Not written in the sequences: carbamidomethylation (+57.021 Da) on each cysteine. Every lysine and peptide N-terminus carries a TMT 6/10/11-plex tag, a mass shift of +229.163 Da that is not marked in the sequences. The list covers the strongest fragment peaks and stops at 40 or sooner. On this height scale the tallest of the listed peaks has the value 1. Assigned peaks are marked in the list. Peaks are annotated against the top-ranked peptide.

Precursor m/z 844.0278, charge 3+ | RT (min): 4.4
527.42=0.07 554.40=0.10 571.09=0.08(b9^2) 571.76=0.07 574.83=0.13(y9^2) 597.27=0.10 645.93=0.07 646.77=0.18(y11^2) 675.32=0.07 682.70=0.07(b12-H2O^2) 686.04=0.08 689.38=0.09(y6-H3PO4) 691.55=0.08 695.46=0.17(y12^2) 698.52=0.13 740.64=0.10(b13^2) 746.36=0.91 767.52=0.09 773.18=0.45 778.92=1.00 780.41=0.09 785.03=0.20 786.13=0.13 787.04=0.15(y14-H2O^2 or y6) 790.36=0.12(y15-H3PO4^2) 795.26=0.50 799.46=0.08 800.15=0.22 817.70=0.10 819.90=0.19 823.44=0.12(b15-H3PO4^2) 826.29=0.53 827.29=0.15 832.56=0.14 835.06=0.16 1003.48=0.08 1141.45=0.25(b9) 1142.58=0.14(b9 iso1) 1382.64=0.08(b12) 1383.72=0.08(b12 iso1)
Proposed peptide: HSTPSNSSNPSGPPS(+79.97)PNS(+79.97)PHR (0.85)
Formula: C95[13C]4H155N32[15N]O41P2
Precursor mass error: -0.9 ppm
Intensity explained: 23%
Bonds covered: 4 of 20
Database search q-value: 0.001
Organism: Homo sapiens
Residues whose order the peaks leave open: H1-N9, S11-G12, P14-R21

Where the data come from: Sample species: Homo sapiens. Conditions of this sample: strain: HEK293T; material: cells; extract: phosphopeptide enrichment (Fe-NTA); fraction: 6. Peptides were generated by digestion with trypsin. Mass spectrometer: Orbitrap Fusion Lumos. Fragmentation method: CID. Fragment tolerance: 0.5 m/z.